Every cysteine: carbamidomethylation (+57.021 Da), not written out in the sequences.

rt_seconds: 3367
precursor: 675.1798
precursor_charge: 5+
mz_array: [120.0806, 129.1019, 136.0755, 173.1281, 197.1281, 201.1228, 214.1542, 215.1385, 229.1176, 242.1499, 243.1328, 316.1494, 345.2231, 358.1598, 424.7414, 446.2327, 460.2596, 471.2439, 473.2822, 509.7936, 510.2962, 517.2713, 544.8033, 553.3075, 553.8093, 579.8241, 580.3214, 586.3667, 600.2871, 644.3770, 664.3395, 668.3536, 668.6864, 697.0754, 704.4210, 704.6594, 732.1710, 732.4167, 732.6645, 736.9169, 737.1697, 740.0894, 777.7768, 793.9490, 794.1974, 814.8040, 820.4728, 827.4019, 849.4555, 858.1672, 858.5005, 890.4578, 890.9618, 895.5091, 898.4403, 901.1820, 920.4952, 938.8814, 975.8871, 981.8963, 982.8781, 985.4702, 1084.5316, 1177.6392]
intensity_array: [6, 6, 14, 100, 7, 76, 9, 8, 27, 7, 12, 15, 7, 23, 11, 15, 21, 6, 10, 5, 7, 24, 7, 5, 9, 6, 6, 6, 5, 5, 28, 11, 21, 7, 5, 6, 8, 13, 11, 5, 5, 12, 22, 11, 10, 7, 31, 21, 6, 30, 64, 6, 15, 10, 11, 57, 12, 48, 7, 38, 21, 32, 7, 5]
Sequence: TVDLELELQIELLRETKRKYESVLQLGR [90%]
Precursor mass error: -5.9 ppm; Matched intensity: 55%; From protein: Arfaptin-2 (ARFIP2, P53365); Protein positions: 121-148; Order not shown by the fragments: T1-V2, Q9-I10, L12-V23, L26-R28
Assignments: 136.0755 [immonium Y]; 173.1281 [a(2)]; 201.1228 [b(2)]; 215.1385 [LE-CO internal]; 229.1176 [DL internal]; 243.1328 [LE internal]; 316.1494 [b(3)]; 345.2231 [y(3)]; 358.1598 [DLE internal]; 471.2439 [DLEL internal]; 473.2822 [y(4)]; 586.3667 [y(5)]; 697.0754 [y(17)+++]; 740.0894 [y(18)+++]; 820.4728 [y(20)+++]; 858.1672 [y(21)+++]; 858.5005 [y(21)+++ iso1]; 901.1820 [y(22)+++]; 938.8814 [y(23)+++]; 981.8963 [y(24)+++]
Likely also present: QLLLFHNAVSAYFAGNQK [z=3] - 242.1499 [b(2)]; 446.2327 [y(4)]; 517.2713 [y(5)]; 664.3395 [y(6)]; 827.4019 [y(7)]; 898.4403 [y(8)]; 985.4702 [y(9)]

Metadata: Derived from Homo sapiens. Proteolytic enzyme: trypsin. Method used for fragmentation: HCD.